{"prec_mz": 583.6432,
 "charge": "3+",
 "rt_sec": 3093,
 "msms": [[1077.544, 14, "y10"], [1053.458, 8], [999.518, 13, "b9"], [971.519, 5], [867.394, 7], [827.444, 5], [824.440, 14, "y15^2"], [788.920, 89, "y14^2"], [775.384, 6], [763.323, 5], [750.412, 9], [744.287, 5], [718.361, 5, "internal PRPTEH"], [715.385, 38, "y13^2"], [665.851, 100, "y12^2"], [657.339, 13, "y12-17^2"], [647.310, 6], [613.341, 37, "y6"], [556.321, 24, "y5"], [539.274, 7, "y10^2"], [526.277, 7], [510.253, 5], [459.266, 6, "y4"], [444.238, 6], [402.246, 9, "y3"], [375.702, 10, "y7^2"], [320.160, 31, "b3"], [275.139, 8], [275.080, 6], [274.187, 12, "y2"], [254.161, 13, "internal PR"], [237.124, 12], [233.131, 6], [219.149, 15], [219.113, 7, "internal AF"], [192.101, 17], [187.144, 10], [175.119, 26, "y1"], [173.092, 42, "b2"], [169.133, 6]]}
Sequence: TAFVPRPTEHGPGQVR
Conf.: very strong, 99%
Modifications: none
Chemical formula: C77H121N25O22
Calculated mass: 1747.9118 Da
Precursor error: -2.3 ppm
Intensity explained: 77%
Observed mass: 1747.908 Da
Stretches of unproven order: P5-R6, P7-E9
Likely interfering peptide: YTC(+57.02)GGC(+57.02)GEGYHDTFK, 3+, precursor 584.56. Ions: y4 510.25, y5 647.31, y7 867.39, y9 1053.46

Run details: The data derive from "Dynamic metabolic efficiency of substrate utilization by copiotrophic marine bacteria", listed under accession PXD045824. The study's record names Alteromonas macleodii and Ruegeria pomeroyi DSS-3. Experimental condition: strain: DSS-3; material: cells; medium: acetate. Digest: trypsin. For these measurements the instrument was Orbitrap Fusion.